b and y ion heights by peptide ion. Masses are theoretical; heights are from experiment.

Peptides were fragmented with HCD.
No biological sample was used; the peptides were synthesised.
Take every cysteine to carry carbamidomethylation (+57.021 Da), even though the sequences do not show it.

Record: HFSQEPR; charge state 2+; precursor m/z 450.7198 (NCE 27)
175.119 12.65 y1 / 272.172 26.15 y2 / 285.135 69.58 b2 / 529.273 14.75 y4 / 616.305 96.14 y5
629.268 14.37 b5 / 763.373 100.00 y6

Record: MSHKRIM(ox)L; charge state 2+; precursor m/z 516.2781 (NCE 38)
132.102 6.07 y1 / 219.080 12.29 b2 / 279.137 11.39 y2 / 320.671 8.22 b5(2+) / 356.139 16.14 b3
377.213 10.32 b6(2+) / 407.242 72.90 y6(2+) / 450.758 39.82 y7(2+) / 548.323 42.80 y4 / 640.335 13.28 b5
676.417 100.00 y5 / 753.419 5.89 b6 / 813.476 23.47 y6 / 900.508 22.74 y7

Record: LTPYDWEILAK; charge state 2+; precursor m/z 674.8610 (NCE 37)
147.113 44.90 y1 / 215.139 45.95 b2 / 218.150 59.81 y2 / 331.234 60.69 y3 / 444.318 46.78 y4
567.795 41.75 y9(2+) / 573.361 25.02 y5 / 618.319 1.70 y10(2+) / 759.440 51.86 y6 / 776.361 14.36 b6
874.467 100.00 y7 / 1037.530 86.72 y8 / 1134.583 33.89 y9